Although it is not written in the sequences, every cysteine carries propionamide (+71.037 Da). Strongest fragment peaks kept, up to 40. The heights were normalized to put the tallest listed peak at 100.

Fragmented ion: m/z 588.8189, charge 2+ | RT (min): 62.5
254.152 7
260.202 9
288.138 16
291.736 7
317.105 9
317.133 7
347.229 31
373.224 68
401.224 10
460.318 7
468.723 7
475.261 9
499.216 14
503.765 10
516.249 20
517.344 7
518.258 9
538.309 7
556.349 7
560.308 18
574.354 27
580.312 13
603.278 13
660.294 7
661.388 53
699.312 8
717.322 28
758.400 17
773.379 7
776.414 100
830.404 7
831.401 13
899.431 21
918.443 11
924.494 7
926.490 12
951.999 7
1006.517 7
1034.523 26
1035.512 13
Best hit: GIT[Dehydrated]FDSGGISIK
Match confidence: moderate
Runners-up: GITFD[Dehydrated]SGGISIK (very weak)
Protein's organism: Homo sapiens; Neutral mass: 1175.623 Da
Peak identities (top candidate): b3 254.152, y2 260.202, y3 347.229, a4 373.224, b4 401.224, y4 460.318, y10^2 503.765, b5 516.249, y5 517.344, y6-H2O 556.349, y11^2 560.308, y6 574.354, precursor-NH3^2 580.312, b6 603.278, b7 660.294, y7 661.388, b8-H2O 699.312, b8 717.322, y8-H2O 758.400, y8 776.414, b9 830.404, b10-H2O 899.431, y10 1006.517

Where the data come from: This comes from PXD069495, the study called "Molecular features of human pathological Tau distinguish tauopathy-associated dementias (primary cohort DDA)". Species sampled: Homo sapiens. Recorded for this sample: material: cerebral cortex; clinical group: chronic traumatic encephalopathy; extract: sarkosyl-insoluble fraction. Proteins were subjected to digestion with trypsin. Instrument: timsTOF Pro.